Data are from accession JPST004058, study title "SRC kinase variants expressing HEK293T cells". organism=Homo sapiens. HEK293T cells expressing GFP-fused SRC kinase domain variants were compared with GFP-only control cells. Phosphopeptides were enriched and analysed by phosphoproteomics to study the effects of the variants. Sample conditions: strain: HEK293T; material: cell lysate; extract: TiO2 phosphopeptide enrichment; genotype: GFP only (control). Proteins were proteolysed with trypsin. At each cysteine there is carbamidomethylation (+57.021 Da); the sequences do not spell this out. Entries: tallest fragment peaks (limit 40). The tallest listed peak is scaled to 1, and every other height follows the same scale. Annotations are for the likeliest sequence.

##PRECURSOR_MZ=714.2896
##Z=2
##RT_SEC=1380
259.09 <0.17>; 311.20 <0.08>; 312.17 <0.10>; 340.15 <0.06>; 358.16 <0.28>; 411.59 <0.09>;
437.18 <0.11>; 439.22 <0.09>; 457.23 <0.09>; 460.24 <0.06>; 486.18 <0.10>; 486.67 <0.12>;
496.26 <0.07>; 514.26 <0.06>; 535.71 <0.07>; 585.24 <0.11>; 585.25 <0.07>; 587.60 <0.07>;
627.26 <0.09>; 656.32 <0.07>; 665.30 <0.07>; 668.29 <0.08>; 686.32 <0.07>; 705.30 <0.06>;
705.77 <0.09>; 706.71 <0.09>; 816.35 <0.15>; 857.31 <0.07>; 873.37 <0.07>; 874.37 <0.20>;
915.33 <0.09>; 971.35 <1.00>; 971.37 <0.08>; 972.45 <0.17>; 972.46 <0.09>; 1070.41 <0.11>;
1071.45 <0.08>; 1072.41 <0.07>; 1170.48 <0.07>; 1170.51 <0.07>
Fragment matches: y(5) 627.26 | y(7) 857.31 | y(9) 971.35 | y(9)²⁺ 486.18 | y(10) 1070.41 | y(10)²⁺ 535.71 | y(11)²⁺ 585.25 | b(2) 259.09 | b(3) 358.16 | b(4) 457.23 | b(5) 514.26 | y(8)-H3PO4 816.35 | y(9)-H3PO4 873.37 | y(9)-H3PO4²⁺ 437.18 | y(10)-H3PO4 972.45 | b(3)-H2O 340.15 | b(4)-H2O 439.22 | b(7)-H2O 668.29 | prec-H3PO4²⁺ 665.30 | prec-H2O²⁺ 705.30 | prec-NH3²⁺ 705.77
Peptide: EEVVGGDDS(ph)DGLR
How sure: confident
Lower-ranked matches: nothing close
Mods: phosphorylation on S9
Calculated monoisotopic mass: 1426.5613 Da
Matched intensity: 65%
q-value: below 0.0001
Protein: Transcriptional repressor protein YY1 (YY1, P25490)
Position in protein: 110-122
Species: Homo sapiens